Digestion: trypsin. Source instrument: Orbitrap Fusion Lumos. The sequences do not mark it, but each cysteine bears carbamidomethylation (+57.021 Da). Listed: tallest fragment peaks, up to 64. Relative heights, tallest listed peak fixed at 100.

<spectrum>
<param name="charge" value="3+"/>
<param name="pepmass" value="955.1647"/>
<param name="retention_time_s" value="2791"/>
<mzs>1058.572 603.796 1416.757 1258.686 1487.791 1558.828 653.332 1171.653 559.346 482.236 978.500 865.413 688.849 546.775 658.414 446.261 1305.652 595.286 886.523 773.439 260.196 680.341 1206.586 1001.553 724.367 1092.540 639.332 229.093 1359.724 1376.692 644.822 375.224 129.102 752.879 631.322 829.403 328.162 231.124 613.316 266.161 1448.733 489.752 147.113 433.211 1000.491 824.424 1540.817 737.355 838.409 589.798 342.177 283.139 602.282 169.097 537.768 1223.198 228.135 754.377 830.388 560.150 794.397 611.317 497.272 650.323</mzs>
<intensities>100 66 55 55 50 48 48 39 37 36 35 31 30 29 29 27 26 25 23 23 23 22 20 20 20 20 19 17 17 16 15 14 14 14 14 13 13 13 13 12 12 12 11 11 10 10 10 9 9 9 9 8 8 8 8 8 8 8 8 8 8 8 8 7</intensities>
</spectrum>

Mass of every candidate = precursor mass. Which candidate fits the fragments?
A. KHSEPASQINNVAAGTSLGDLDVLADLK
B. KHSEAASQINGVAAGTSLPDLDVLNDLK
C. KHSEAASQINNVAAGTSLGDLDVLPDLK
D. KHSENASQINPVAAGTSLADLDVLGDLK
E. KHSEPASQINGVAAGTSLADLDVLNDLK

Selected: A, KHSEPASQINNVAAGTSLGDLDVLADLK. Matched b and y ions: 34 for A, 5 for B, 5 for C, 20 for D and 15 for E.

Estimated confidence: firm
Ions assigned:
* 129.10 = y_1-H2O
* 147.11 = y_1
* 169.10 = int PA
* 228.14 = int IN
* 229.09 = int NN
* 260.20 = y_2
* 266.16 = b_2
* 328.16 = int NNV
* 342.18 = int INN
* 375.22 = y_3
* 433.21 = b_8++
* 446.26 = y_4
* 482.24 = b_4
* 489.75 = b_9++
* 497.27 = int PASQI
* 537.77 = b_10-H2O++
* 546.78 = b_10++
* 559.35 = y_5
* 595.29 = b_11-NH3++
* 603.80 = b_11++
* 611.32 = int PASQIN
* 644.82 = b_12-NH3++
* 650.32 = b_6
* 653.33 = b_12++
* 658.41 = y_6
* 680.34 = b_13-NH3++
* 688.85 = b_13++
* 724.37 = b_14++
* 737.36 = b_7
* 752.88 = b_15++
* 773.44 = y_7
* 794.40 = b_16-H2O++
* 838.41 = b_17-NH3++
* 865.41 = b_8
* 886.52 = y_8
* 978.50 = b_9
* 1001.55 = y_9
* 1058.57 = y_10
* 1092.54 = b_10
* 1171.65 = y_11
* 1206.59 = b_11
* 1258.69 = y_12
* 1305.65 = b_12
* 1359.72 = y_13
* 1376.69 = b_13
* 1416.76 = y_14
* 1487.79 = y_15
* 1540.82 = y_16-H2O
* 1558.83 = y_16